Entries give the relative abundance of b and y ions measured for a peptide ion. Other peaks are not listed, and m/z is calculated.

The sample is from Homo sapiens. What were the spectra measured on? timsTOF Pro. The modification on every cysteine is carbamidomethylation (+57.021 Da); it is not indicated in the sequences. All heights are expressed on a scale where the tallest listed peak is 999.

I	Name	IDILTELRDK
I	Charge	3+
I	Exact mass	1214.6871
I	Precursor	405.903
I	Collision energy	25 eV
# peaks
437.7533,693 <y7 2+>
494.2953,945 <y8 2+>
531.3250,999 <y4>
660.3675,657 <y5>
761.4152,360 <y6>
874.4993,747 <y7>

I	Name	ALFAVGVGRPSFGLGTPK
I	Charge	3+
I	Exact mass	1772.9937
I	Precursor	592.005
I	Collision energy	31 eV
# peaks
244.1656,403 <y2>
332.1969,639 <b3>
345.2133,422 <y3>
403.2340,360 <b4>
558.8116,739 <y11 2+>
572.3402,360 <y6>
608.3458,174 <y12 2+>
630.3484,366 <b13 2+>
636.8566,484 <y13 2+>
686.3908,999 <y14 2+>
686.8904,832 <b14 2+>
721.9094,583 <y15 2+>
795.4435,664 <y16 2+>
851.9856,515 <y17 2+>
903.4935,292 <y9>
1202.6681,136 <b12>
1215.6844,136 <y12>

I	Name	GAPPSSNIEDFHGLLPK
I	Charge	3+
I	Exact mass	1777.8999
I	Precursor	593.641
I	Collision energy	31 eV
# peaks
244.1656,476 <y2>
332.7107,849 <y6 2+>
357.2496,114 <y3>
406.2449,450 <y7 2+>
463.7584,658 <y8 2+>
470.3337,280 <y4>
527.3552,699 <y5>
611.2784,176 <b7>
641.8431,497 <y11 2+>
664.4141,481 <y6>
685.3591,507 <y12 2+>
728.8752,559 <y13 2+>
768.3781,217 <b15 2+>
777.4016,999 <y14 2+>
811.4825,399 <y7>
825.9279,579 <y15 2+>
926.5094,393 <y8>
1055.5520,238 <y9>
1168.6361,93 <y10>

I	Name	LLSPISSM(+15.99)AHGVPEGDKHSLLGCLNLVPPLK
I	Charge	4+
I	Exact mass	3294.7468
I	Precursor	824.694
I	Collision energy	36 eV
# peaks
227.1754,999 <b2>
314.2074,383 <b3>
454.3024,534 <y4>
553.3708,329 <y5>
844.9976,506 <y15 2+>
893.5818,342 <y8>
936.9673,568 <b18 2+>
1110.6340,137 <y10>
1223.7180,370 <y11>
1315.6569,342 <b25 2+>
1336.8021,260 <y12>

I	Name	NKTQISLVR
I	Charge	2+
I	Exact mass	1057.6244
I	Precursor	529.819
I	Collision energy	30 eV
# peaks
243.1452,538 <b2>
274.1874,333 <y2>
344.1928,980 <b3>
387.2714,423 <y3>
472.2514,512 <b4>
474.3035,993 <y4>
587.3875,698 <y5>
715.4461,941 <y6>
816.4938,999 <y7>
944.5887,423 <y8>

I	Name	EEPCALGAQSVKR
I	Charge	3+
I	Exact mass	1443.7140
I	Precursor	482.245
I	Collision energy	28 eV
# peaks
309.1901,538 <y5 2+>
373.2194,553 <y7 2+>
402.2823,799 <y3>
429.7614,638 <y8 2+>
465.2800,776 <y9 2+>
489.3144,753 <y4>
545.2953,561 <y10 2+>
593.8217,484 <y11 2+>
617.3729,715 <y5>
688.4100,469 <y6>
745.4315,999 <y7>
858.5156,277 <y8>
929.5527,569 <y9>
1043.4463,254 <b10>
1089.5834,484 <y10>

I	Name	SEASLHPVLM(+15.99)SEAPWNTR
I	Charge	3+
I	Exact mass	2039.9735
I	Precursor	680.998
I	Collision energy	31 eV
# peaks
217.0819,182 <b2>
288.1190,150 <b3>
337.1745,237 <y5 2+>
372.6930,290 <y6 2+>
390.2096,250 <y3>
411.2112,343 <b8 2+>
467.7533,34 <b9 2+>
541.2710,221 <b10 2+>
554.2480,245 <y9 2+>
576.2889,179 <y4>
584.7870,366 <b11 2+>
625.2940,182 <b6>
673.3416,999 <y5>
684.8268,253 <b13 2+>
708.8506,282 <y12 2+>
722.3468,74 <b7>
744.3787,261 <y6>
777.3801,274 <y13 2+>
821.4152,179 <b8>
833.9221,92 <y14 2+>
873.4213,148 <y7>
877.4382,195 <y15 2+>
912.9567,308 <y16 2+>
934.4993,229 <b9>
960.4534,113 <y8>
1081.5347,221 <b10>
1107.4888,206 <y9>
1220.5729,61 <y10>
1297.6093,84 <b12>
1368.6464,129 <b13>
1416.6940,113 <y12>